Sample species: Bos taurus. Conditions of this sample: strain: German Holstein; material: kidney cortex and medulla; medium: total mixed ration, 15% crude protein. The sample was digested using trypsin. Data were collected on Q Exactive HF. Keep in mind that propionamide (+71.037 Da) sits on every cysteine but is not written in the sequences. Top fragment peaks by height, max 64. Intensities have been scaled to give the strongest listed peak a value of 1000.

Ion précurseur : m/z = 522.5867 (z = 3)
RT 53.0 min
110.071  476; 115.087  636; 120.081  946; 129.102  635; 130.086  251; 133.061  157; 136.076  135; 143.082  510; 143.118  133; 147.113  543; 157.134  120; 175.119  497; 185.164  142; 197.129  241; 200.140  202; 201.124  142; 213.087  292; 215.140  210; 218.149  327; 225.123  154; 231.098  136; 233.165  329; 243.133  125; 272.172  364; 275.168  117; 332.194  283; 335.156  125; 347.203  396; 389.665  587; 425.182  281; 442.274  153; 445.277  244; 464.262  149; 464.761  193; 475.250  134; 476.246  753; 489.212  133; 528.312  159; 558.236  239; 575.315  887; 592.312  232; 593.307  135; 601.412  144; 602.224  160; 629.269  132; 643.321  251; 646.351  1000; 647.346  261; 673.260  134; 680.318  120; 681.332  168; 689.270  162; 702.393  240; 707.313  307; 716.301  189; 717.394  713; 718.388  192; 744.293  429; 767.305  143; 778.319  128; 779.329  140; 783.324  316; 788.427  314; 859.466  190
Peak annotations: 175.12 = y1 +R, 347.20 = y3 +TA, 476.25 = y4 +E, 575.32 = y5 +V, 646.35 = y6 +A, 717.39 = y7 +A, 788.43 = y8 +A, 859.47 = y9 +A, 489.21 = b5, 778.32 = b8 +SMA, 558.24 = b6-H2O, 689.27 = b7-H2O
Candidate: CSGVASMAAAAVETAR - 99%
Chemical formula: C62H108N20O23S2; Calculated monoisotopic mass: 1564.7338 Da; Protein: Nicotinate-nucleotide pyrophosphorylase [carboxylating] (QPRT, Q3T063); Protein's organism: Bos taurus; Measured neutral mass: 1564.738 Da